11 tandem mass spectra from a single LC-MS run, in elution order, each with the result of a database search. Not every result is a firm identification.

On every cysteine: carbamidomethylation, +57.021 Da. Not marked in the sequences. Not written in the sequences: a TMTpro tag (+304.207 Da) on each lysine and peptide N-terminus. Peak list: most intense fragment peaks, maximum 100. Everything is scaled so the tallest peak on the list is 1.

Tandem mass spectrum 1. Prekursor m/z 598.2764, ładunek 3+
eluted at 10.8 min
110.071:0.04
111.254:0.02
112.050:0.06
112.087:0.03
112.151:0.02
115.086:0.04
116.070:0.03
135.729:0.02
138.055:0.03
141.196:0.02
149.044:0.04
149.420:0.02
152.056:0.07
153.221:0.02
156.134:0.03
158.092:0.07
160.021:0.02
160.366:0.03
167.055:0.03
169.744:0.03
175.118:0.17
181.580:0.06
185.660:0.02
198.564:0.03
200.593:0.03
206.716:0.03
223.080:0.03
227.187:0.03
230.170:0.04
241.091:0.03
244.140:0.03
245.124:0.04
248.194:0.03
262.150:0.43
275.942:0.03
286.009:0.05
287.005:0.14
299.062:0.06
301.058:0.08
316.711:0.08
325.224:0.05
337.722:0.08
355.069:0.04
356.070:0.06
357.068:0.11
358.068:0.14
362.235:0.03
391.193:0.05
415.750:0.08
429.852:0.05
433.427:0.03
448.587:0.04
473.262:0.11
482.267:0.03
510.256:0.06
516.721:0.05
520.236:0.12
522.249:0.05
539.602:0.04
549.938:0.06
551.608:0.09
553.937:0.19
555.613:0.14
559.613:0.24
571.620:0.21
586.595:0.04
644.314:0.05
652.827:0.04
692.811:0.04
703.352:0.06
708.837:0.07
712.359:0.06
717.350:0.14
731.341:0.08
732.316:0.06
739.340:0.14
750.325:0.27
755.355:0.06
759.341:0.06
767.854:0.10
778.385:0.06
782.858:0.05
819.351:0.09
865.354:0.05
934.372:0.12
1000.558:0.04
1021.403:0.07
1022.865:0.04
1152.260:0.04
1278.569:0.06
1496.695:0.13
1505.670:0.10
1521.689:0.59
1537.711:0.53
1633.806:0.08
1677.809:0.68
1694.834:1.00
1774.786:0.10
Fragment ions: 112.09 -> immonium R-NH3 | 158.09 -> y1-NH3 | 175.12 -> y1 | 244.14 -> y2-H2O | 245.12 -> y2-NH3 | 262.15 -> y2 | 337.72 -> b3++ | 362.24 -> b1 | 391.19 -> y3 | 415.75 -> b5-H3PO4++ | 473.26 -> b6-H3PO4++ | 520.24 -> y4 | 522.25 -> b6++ | 652.83 -> b9-H3PO4++ | 692.81 -> b9-H2O++ | 717.35 -> b10-H3PO4++ | 732.32 -> y6-H2O | 750.33 -> y6 | 865.35 -> y7 | 934.37 -> y8-H3PO4 | 1021.40 -> y9-H3PO4
Possible peptides:
#1 GRRSS(+79.97)DTEEESR [0.80]
#2 GRRS(+79.97)SDTEEESR [0.20]
Localization is not certain.
Precursor neutral mass: 1791.807 Da

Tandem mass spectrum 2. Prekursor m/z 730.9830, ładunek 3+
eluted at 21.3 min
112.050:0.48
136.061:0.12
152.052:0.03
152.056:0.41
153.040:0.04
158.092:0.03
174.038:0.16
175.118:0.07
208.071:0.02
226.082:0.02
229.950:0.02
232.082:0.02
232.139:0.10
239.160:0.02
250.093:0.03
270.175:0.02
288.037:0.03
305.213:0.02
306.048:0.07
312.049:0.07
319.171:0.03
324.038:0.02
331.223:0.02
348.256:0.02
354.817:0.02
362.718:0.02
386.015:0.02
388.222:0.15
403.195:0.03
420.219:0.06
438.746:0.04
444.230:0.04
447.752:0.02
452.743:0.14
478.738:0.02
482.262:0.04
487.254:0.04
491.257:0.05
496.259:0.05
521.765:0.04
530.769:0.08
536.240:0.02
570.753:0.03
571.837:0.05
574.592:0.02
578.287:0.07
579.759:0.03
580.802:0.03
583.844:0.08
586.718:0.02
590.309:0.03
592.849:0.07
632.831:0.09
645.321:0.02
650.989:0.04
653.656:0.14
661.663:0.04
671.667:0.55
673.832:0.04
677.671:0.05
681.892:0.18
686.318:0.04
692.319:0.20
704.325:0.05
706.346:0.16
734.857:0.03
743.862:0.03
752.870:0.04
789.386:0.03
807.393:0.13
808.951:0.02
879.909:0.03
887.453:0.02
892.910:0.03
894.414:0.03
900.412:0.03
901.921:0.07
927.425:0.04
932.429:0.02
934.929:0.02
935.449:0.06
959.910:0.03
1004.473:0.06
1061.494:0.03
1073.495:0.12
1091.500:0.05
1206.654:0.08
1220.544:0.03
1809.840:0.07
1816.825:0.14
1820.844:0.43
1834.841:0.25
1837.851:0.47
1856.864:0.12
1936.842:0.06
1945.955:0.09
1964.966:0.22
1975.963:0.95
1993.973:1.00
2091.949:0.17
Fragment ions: 158.09 -> y1-NH3 | 175.12 -> y1 | 232.14 -> y2 | 305.21 -> cleaved tag | 319.17 -> y3 | 388.22 -> b5-H3PO4++ | 403.20 -> y4-NH3 | 420.22 -> y4 | 452.74 -> b6-H3PO4++ | 491.26 -> y5 | 496.26 -> b7-H3PO4++ | 536.24 -> b7-H2O++ | 578.29 -> y6 | 579.76 -> b8-H3PO4++ | 706.35 -> y8 | 789.39 -> y9-H2O | 807.39 -> y9 | 935.45 -> y10 | 1004.47 -> y11-H3PO4 | 1091.50 -> y12-H3PO4 | 1220.54 -> y13-H3PO4
Possible peptides:
#1 SRTGS(+79.97)ESS(+79.97)QTGASATSGR [0.50]
#2 S(+79.97)RTGSESS(+79.97)QTGASATSGR [0.20]
#3 SRTGS(+79.97)ES(+79.97)SQTGASATSGR [0.05]
#4 other [0.25]
Localization is not certain.
Precursor neutral mass: 2189.927 Da

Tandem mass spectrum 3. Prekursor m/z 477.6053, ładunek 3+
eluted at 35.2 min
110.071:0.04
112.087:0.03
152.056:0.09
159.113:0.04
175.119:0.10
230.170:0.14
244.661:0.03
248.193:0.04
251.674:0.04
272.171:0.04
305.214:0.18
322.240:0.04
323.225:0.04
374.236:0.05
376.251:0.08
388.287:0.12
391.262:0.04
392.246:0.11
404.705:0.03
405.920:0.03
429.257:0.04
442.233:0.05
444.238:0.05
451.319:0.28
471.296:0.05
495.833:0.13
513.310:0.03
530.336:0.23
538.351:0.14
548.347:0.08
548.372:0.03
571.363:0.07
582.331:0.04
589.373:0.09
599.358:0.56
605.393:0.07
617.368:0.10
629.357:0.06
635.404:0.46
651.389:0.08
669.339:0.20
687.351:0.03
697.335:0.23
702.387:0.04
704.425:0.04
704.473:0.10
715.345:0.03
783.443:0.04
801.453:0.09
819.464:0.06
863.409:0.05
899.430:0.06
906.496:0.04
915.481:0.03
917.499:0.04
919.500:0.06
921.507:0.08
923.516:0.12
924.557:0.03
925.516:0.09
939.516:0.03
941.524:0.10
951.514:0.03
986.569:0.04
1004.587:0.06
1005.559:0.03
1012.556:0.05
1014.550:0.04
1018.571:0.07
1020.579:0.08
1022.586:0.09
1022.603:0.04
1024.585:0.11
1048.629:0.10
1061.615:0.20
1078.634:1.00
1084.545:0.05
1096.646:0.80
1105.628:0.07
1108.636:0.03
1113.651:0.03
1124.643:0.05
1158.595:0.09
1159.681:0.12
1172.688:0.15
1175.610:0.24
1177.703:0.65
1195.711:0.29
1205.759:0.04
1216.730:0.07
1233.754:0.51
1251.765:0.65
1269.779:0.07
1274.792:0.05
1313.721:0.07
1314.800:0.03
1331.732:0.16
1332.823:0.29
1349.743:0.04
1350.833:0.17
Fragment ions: 112.09 -> immonium R-NH3 | 305.21 -> cleaved tag | 404.71 -> b4-H2O++ | 442.23 -> y5++ | 451.32 -> y1 | 530.34 -> b2-H2O | 548.35 -> b2 | 605.39 -> y3
Possible peptides:
#1 RSPT(+79.97)PGK [0.25]
#2 SRPT(+79.97)PGK [0.10]
#3 other [0.65]
The order of two neighbouring residues is in doubt.
Precursor neutral mass: 1429.794 Da

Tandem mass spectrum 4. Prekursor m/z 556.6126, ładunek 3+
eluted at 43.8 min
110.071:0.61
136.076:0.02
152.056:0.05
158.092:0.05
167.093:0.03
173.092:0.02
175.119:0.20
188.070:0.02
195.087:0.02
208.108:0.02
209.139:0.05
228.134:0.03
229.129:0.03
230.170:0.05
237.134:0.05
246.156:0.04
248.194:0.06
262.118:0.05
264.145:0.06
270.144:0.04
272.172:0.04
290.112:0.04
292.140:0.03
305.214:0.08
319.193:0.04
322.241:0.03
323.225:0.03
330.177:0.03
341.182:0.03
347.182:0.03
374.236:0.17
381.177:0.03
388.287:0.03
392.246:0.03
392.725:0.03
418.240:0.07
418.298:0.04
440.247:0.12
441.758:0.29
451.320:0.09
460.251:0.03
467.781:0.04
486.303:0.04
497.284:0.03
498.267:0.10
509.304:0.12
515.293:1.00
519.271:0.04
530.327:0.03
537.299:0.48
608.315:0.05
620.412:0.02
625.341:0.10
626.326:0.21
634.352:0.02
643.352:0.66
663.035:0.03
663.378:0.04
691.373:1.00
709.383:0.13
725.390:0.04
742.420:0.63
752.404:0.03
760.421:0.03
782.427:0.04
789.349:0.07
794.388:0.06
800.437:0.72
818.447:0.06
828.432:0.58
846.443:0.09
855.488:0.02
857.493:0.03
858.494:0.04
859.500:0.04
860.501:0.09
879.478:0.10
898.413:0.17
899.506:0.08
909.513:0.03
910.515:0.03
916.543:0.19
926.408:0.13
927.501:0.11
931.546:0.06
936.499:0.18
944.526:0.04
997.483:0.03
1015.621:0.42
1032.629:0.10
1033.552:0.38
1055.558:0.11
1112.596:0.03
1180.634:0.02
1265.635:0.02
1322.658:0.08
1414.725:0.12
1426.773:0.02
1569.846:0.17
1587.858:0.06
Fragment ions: 110.07 -> immonium H | 136.08 -> immonium Y | 158.09 -> y1-NH3 | 167.09 -> int. GH-CO | 173.09 -> int. AT | 175.12 -> y1 | 195.09 -> int. GH | 209.14 -> int. HV-CO | 228.13 -> int. VQ | 229.13 -> y2-NH3 | 237.13 -> int. HV | 246.16 -> y2 | 270.14 -> int. PAT | 292.14 -> int. PGH | 305.21 -> cleaved tag | 330.18 -> y3-NH3 | 341.18 -> int. PATA | 418.24 -> y4 | 440.25 -> y8++ | 497.28 -> y5-H2O | 498.27 -> y5-NH3 | 515.29 -> y5 | 519.27 -> int. PGHVQ | 537.30 -> b2-H3PO4 | 625.34 -> y6-H2O | 626.33 -> y6-NH3 | 634.35 -> b3-H3PO4 | 643.35 -> y6 | 691.37 -> b4-H3PO4 | 725.39 -> y7-NH3 | 742.42 -> y7 | 789.35 -> b4 | 828.43 -> b5-H3PO4 | 879.48 -> y8 | 898.41 -> a5 | 926.41 -> b5 | 927.50 -> b6-H3PO4 | 936.50 -> y9 | 1033.55 -> y10 | 1055.56 -> b7-H3PO4
Possible peptides:
#1 S(+79.97)YPGHVQPATAR [0.99]
Formula: C64[13C]7H112N19[15N]2O23P
Intensity explained: 63%
Precursor neutral mass: 1666.816 Da

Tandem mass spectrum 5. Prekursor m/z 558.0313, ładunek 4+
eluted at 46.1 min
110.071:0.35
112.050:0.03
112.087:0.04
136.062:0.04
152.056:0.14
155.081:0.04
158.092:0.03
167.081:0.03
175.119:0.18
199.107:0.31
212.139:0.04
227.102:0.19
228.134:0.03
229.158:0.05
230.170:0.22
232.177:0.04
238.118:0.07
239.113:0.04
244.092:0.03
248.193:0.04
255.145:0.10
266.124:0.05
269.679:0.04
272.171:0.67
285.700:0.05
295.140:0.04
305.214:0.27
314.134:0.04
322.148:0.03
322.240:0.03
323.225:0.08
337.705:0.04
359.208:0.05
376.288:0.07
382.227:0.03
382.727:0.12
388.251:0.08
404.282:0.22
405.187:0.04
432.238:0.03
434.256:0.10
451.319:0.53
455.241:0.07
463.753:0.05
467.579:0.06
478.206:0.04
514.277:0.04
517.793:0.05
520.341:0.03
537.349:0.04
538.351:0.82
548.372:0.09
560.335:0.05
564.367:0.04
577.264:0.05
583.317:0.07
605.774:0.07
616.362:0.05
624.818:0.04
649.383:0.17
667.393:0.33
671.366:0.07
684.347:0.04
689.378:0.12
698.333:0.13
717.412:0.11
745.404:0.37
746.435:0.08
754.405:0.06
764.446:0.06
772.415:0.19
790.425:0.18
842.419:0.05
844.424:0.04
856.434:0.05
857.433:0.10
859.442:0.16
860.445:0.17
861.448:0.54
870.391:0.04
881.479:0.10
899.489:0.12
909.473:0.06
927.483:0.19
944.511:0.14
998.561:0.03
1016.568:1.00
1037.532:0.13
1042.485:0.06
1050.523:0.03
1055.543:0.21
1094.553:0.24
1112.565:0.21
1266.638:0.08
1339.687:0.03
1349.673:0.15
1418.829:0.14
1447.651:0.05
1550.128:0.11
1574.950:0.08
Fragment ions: 110.07 -> immonium H | 269.68 -> y2++ | 305.21 -> cleaved tag | 314.13 -> int. PES | 376.29 -> a1 | 382.73 -> y4++ | 404.28 -> b1 | 451.32 -> y1 | 520.34 -> y2-H2O | 538.35 -> y2 | 560.34 -> b3-H3PO4 | 577.26 -> b7++ | 605.77 -> b8++ | 649.38 -> y3-H2O | 667.39 -> y3 | 684.35 -> b11-H3PO4++ | 689.38 -> b4-H3PO4 | 746.44 -> y4-H2O | 764.45 -> y4 | 790.43 -> b5-H3PO4 | 870.39 -> b5-H2O | 927.48 -> b6-H3PO4 | 1055.54 -> b7-H3PO4 | 1112.57 -> b8-H3PO4 | 1266.64 -> b10-H3PO4 | 1447.65 -> b11-H2O
Possible peptides:
#1 VSS(+79.97)ETHQGPGTPESK [0.50]
#2 VS(+79.97)SETHQGPGTPESK [0.45]
Localization is not certain.
Precursor neutral mass: 2228.096 Da

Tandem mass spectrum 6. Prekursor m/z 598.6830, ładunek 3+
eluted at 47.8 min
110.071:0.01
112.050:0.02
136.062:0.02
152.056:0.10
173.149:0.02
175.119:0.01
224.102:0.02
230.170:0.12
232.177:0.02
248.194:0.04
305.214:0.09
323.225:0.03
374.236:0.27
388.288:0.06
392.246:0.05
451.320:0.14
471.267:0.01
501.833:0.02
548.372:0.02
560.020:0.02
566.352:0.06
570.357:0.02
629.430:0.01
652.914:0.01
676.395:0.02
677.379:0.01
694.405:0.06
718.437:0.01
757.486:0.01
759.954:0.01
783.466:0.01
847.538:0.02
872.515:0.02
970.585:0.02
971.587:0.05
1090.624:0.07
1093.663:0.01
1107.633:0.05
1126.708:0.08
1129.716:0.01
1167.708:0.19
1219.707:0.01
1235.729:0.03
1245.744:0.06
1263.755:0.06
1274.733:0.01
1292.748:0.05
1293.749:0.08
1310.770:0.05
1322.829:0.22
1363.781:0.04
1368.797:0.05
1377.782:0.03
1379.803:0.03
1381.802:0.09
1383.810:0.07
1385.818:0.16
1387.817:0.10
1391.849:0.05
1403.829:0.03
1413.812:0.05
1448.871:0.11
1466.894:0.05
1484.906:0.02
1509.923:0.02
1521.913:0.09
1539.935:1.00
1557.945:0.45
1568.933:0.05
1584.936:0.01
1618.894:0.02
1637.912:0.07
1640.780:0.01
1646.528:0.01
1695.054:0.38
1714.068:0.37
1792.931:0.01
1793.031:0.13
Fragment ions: 305.21 -> cleaved tag | 451.32 -> y1 | 501.83 -> b4-H3PO4++ | 566.35 -> y2 | 570.36 -> b3-H3PO4 | 652.91 -> y6-H2O++ | 676.40 -> y3-H2O | 677.38 -> y3-NH3 | 694.41 -> y3 | 1126.71 -> y4 | 1245.74 -> b6-H3PO4 | 1322.83 -> y6
Possible peptides:
#1 S(+79.97)PVKQDK [0.90]
Formula: C58[13C]21H136N13[15N]6O24P
Intensity explained: 13%
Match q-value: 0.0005
Precursor neutral mass: 1793.027 Da

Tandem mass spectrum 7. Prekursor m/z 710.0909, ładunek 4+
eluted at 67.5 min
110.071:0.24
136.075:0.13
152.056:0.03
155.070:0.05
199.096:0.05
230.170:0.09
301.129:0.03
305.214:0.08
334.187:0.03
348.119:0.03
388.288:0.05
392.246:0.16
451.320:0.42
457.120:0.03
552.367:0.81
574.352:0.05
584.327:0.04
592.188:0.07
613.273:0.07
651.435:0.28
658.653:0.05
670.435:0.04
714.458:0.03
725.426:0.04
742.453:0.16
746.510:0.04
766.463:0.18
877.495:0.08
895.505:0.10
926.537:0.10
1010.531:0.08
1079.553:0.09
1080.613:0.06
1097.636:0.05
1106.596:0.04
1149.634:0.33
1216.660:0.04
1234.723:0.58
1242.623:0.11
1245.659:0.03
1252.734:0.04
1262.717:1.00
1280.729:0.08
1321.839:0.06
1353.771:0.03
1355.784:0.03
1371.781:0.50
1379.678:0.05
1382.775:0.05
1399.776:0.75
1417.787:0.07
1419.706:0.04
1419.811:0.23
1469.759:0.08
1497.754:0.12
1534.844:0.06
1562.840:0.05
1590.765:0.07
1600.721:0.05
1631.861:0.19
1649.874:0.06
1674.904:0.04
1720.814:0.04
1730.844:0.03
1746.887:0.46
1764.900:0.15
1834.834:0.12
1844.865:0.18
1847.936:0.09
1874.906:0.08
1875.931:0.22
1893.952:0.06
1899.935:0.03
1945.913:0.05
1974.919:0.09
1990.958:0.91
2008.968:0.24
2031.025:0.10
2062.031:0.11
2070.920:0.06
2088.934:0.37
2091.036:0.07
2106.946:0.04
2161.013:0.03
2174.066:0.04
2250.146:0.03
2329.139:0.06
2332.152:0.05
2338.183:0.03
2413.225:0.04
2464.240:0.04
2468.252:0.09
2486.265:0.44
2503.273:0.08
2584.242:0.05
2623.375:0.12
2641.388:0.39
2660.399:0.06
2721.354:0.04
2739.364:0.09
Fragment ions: 110.07 -> immonium H | 136.08 -> immonium Y | 301.13 -> int. HY | 305.21 -> cleaved tag | 392.25 -> b1 | 451.32 -> y1 | 552.37 -> y2 | 651.44 -> y3 | 714.46 -> a4 | 725.43 -> b4-NH3 | 742.45 -> b4 | 766.46 -> y4 | 877.50 -> y5-H2O | 895.51 -> y5 | 926.54 -> b6 | 1010.53 -> y6 | 1079.55 -> y7-H3PO4 | 1080.61 -> b8 | 1149.63 -> b9-H3PO4 | 1242.62 -> y8-H3PO4 | 1262.72 -> b10-H3PO4 | 1379.68 -> y9-H3PO4 | 1399.78 -> b11-H3PO4 | 1469.76 -> a11 | 1497.75 -> b11 | 1562.84 -> b12-H3PO4 | 1844.87 -> b14-H3PO4 | 2088.93 -> b16-H3PO4
Possible peptides:
#1 SPPRPSPGS(+79.97)LHYS(+79.97)DEDVTK [0.95]
Formula: C105[13C]14H189N27[15N]4O44P2
Intensity explained: 44%
Precursor neutral mass: 2836.334 Da

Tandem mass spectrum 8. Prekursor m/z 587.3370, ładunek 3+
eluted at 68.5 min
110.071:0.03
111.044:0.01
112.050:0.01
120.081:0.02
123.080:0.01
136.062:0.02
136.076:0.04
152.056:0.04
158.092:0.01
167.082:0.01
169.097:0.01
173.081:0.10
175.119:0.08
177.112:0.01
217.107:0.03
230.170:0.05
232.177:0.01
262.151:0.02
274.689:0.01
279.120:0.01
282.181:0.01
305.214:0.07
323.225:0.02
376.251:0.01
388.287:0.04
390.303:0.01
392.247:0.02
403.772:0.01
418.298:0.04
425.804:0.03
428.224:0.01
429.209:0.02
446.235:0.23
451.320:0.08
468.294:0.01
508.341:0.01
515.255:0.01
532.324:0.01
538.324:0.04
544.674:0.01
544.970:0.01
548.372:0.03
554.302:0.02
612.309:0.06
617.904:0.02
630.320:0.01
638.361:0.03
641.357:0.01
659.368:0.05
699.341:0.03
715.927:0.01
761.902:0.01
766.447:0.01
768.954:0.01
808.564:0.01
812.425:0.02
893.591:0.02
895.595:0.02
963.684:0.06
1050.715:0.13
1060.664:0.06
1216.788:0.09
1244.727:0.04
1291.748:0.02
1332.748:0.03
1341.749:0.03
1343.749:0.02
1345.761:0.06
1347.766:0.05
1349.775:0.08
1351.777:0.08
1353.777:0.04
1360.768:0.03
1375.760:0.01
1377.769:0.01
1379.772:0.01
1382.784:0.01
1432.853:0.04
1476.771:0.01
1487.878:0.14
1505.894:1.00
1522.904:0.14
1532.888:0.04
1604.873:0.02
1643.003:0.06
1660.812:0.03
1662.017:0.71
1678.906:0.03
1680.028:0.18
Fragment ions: 158.09 -> y1-NH3 | 175.12 -> y1 | 262.15 -> y2 | 305.21 -> cleaved tag | 390.30 -> a1 | 418.30 -> b1 | 425.80 -> b2++ | 428.22 -> y4-H2O | 429.21 -> y4-NH3 | 446.24 -> y4 | 515.26 -> y5-H3PO4 | 612.31 -> y6-H3PO4 | 699.34 -> y7-H3PO4 | 812.43 -> y8-H3PO4 | 963.68 -> b3 | 1050.72 -> b4 | 1216.79 -> b6-H3PO4 | 1244.73 -> y9-H3PO4
Possible peptides:
#1 LKLSPS(+79.97)PSSR [0.95]
Formula: C62[13C]14H133N16[15N]4O24P
Intensity explained: 20%
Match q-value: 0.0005
Precursor neutral mass: 1758.989 Da

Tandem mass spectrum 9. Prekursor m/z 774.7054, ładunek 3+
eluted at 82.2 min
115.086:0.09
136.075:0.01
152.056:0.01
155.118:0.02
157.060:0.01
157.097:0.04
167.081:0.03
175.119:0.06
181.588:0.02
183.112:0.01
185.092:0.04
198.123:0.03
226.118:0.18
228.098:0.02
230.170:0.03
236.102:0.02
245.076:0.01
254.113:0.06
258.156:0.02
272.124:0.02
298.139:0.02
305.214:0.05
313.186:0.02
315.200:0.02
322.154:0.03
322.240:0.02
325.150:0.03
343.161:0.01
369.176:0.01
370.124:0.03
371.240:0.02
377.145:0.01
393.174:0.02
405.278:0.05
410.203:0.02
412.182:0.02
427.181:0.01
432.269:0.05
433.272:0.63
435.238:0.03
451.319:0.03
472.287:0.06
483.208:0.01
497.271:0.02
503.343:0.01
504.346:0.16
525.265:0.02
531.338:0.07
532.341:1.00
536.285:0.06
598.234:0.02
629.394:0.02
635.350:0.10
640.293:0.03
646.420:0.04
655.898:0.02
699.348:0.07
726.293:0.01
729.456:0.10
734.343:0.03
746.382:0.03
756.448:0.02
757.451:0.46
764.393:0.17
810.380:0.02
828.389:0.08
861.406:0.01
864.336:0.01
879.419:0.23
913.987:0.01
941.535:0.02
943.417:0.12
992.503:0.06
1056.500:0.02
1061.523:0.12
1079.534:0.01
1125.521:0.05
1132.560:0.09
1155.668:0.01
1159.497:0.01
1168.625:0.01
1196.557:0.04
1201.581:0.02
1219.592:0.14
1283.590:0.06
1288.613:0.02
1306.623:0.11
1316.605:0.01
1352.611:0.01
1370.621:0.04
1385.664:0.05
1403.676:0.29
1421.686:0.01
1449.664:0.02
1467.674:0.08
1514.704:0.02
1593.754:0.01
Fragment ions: 136.08 -> immonium Y | 157.10 -> int. PS-CO | 167.08 -> int. PS-H2O | 175.12 -> y1 | 185.09 -> int. PS | 198.12 -> int. PQ-CO | 226.12 -> int. PQ | 245.08 -> int. DE | 254.11 -> int. PSS-H2O | 258.16 -> y2-CH4SO | 272.12 -> int. PSS | 305.21 -> cleaved tag | 322.15 -> y2 | 343.16 -> int. PSSA | 371.24 -> y3-CH4SO | 405.28 -> a1 | 410.20 -> int. PQPS | 433.27 -> b1 | 435.24 -> y3 | 472.29 -> y4-CH4SO | 504.35 -> a2 | 532.34 -> b2 | 536.29 -> y4 | 629.39 -> b3 | 635.35 -> y5-CH4SO | 699.35 -> y5 | 726.29 -> y12-NH3++ | 729.46 -> a4 | 734.34 -> y13-H3PO4++ | 757.45 -> b4 | 764.39 -> y6-CH4SO | 810.38 -> y6-H2O | 828.39 -> y6 | 879.42 -> y7-CH4SO | 941.54 -> b6 | 943.42 -> y7 | 992.50 -> y8-CH4SO | 1056.50 -> y8 | 1125.52 -> y9-H3PO4 | 1159.50 -> y9-CH4SO | 1168.63 -> b9-H3PO4 | 1196.56 -> y10-H3PO4 | 1283.59 -> y11-H3PO4 | 1370.62 -> y12-H3PO4 | 1467.67 -> y13-H3PO4
Possible peptides:
#1 QVPQPSSAS(+79.97)LDEYTLM(+15.99)R [0.90]
#2 QVPQPSS(+79.97)ASLDEYTLM(+15.99)R [0.10]
Localization is not certain.
Formula: C90[13C]7H158N23[15N]2O36PS
Intensity explained: 71%
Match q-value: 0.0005
Precursor neutral mass: 2321.094 Da

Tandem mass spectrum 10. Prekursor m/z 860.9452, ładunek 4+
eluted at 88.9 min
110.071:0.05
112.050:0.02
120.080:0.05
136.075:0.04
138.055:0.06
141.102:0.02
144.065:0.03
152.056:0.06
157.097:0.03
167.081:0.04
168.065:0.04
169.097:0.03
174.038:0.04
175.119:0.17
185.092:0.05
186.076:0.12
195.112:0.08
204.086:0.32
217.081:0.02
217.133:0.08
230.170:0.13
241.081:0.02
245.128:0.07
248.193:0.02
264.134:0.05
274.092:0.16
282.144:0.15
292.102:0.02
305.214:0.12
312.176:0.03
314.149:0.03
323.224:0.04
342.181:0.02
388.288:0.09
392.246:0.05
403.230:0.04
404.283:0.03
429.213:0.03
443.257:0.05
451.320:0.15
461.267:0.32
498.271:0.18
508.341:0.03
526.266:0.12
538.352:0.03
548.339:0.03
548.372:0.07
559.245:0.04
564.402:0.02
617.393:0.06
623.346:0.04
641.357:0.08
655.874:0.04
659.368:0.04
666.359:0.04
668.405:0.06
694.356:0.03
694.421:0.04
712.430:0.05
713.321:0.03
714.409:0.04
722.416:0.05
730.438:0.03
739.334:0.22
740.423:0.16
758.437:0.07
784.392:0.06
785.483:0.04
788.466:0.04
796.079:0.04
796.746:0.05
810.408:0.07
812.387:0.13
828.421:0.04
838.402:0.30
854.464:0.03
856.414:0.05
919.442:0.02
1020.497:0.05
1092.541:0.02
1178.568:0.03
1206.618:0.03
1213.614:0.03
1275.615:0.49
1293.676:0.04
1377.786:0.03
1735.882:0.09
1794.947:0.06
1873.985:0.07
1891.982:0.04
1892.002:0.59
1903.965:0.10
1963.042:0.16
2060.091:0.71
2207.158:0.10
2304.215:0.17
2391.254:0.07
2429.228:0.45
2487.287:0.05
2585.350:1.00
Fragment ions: 120.08 -> immonium F | 141.10 -> int. PA-CO | 157.10 -> int. PS-CO | 167.08 -> int. PS-H2O | 169.10 -> int. PA | 175.12 -> y1 | 185.09 -> int. PS | 195.11 -> int. PP | 217.13 -> int. PF-CO | 245.13 -> int. PF | 264.13 -> int. PPS-H2O | 282.14 -> int. PPS | 305.21 -> cleaved tag | 342.18 -> int. PFP | 392.25 -> b1 | 403.23 -> y3 | 429.21 -> int. PSPF | 461.27 -> b2-H3PO4 | 526.27 -> int. PPSPF | 559.25 -> b2 | 617.39 -> int. PSK | 659.37 -> b4-H3PO4 | 739.33 -> b4-H2O | 758.44 -> b5-H3PO4 | 785.48 -> int. PAPSK | 828.42 -> a5 | 838.40 -> b5-H2O | 854.46 -> y13++ | 856.41 -> b5 | 919.44 -> y8 | 1020.50 -> y9 | 1178.57 -> y11 | 1275.62 -> y12 | 1794.95 -> y14 | 1873.99 -> y15-H2O | 1892.00 -> y15 | 1963.04 -> y16 | 2060.09 -> y17 | 2207.16 -> y18 | 2304.22 -> y19 | 2391.25 -> y20 | 2585.35 -> y22
Possible peptides:
#1 SS(+79.97)PTVPPSPFPAPSKPSATSATQELDR [0.98]
Formula: C136[13C]14H241N34[15N]4O51P
Intensity explained: 60%
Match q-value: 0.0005
Precursor neutral mass: 3439.752 Da

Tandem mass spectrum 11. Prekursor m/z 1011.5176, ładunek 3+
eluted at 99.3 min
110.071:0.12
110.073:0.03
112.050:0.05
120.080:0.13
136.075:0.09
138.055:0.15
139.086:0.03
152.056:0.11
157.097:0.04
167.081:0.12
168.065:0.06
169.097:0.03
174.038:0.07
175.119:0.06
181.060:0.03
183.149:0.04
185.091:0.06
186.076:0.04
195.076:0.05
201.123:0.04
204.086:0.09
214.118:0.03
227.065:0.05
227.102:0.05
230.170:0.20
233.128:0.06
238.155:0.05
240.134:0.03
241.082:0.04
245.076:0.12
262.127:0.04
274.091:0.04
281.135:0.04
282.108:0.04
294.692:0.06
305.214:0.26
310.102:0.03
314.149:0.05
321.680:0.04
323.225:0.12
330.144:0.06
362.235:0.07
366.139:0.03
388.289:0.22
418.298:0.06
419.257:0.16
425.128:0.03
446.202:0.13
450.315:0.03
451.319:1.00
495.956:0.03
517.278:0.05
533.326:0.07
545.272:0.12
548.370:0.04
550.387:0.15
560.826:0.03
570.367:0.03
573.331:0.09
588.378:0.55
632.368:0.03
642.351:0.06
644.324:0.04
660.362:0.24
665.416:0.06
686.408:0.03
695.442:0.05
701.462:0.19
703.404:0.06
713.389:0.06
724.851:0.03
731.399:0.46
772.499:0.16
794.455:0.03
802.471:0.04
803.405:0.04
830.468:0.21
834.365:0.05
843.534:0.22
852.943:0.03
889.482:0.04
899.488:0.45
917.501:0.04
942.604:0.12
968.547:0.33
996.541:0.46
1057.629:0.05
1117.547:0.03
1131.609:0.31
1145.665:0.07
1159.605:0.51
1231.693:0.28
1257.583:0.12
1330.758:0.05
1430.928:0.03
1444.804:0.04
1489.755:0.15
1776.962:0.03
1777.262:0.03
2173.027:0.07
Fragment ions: 110.07 -> immonium H | 120.08 -> immonium F | 136.08 -> immonium Y | 157.10 -> int. PS-CO | 167.08 -> int. PS-H2O | 185.09 -> int. PS | 214.12 -> int. NV | 294.69 -> y2++ | 305.21 -> cleaved tag | 362.24 -> b1 | 419.26 -> b2 | 446.20 -> int. PSFN | 451.32 -> y1 | 545.27 -> int. PSFNV | 570.37 -> y2-H2O | 573.33 -> b4 | 588.38 -> y2 | 632.37 -> a5 | 642.35 -> b5-H2O | 660.36 -> b5 | 701.46 -> y3 | 703.40 -> a6 | 713.39 -> b6-H2O | 731.40 -> b6 | 772.50 -> y4 | 802.47 -> a7 | 830.47 -> b7 | 843.53 -> y5 | 899.49 -> b8-H3PO4 | 942.60 -> y6 | 996.54 -> b9-H3PO4 | 1057.63 -> y7 | 1159.61 -> b10-H3PO4 | 1231.69 -> y9 | 1257.58 -> b10 | 1330.76 -> y10 | 1444.80 -> y11
Possible peptides:
#1 GGPGSAVS(+79.97)PYPSFNVSSDVAALHK [0.90]
Formula: C120[13C]14H209N30[15N]4O43P
Intensity explained: 62%
Precursor neutral mass: 3031.531 Da

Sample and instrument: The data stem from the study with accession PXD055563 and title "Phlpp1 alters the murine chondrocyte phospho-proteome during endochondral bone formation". This sample is of Mus musculus origin. Sample conditions: material: chondrocytes; extract: phosphopeptide enriched (Fe-NTA); fraction: 02. The enzyme used for digestion was trypsin. Spectrometer: Orbitrap Fusion Lumos.